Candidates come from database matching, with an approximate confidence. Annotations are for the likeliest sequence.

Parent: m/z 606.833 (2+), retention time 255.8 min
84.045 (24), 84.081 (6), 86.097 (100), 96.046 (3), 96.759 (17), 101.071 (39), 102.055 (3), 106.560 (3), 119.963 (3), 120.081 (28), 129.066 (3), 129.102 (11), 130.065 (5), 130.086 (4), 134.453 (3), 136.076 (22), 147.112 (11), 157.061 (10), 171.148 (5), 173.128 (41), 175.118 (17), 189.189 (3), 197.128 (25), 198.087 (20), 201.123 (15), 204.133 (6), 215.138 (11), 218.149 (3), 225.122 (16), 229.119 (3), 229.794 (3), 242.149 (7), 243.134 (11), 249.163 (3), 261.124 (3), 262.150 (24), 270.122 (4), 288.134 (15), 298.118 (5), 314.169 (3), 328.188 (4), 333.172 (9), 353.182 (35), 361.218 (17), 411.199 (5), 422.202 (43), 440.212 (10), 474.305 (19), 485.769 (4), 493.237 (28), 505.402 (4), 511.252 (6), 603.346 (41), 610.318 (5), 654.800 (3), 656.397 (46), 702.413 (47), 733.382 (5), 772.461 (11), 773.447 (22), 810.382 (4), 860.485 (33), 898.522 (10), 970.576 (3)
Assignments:
y1 +R	175.118
y2 +S	262.150
y3 +V	361.218
y4 +I	474.305
y5 +E	603.346
y6 +V	702.413
y7 +A	773.447
y8 +S	860.485
b2 +(-17.03)-QI	225.122
b3 +Q	353.182
b4 +S	440.212
b5 +A	511.252
b6 +V	610.318
y9-18^2+	485.769
b4-18	422.202
b5-18	493.237
a1	84.045
a2	197.128
int VE-28	201.123
int EI-28	215.138
int VE	229.119
int IQ	242.149
int EI	243.134
L/I immonium	86.097
Q immonium	101.071
E immonium	102.055
Proposed peptides: {"(-17.03)-QIQSAVEIVSR": 0.99}
Mods: cyclisation to pyroglutamate on the N-terminus
Molecular formula: C52H89N15O18
Calculated mass: 1211.6510 Da
Matched intensity: 64%
Neutral mass: 1211.651 Da

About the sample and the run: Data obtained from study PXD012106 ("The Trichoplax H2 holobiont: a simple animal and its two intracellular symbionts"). Sample from Trichoplax sp. H2. Experimental condition: material: whole animals. Protease: trypsin. Instrument: Q Exactive (fragmentation by HCD).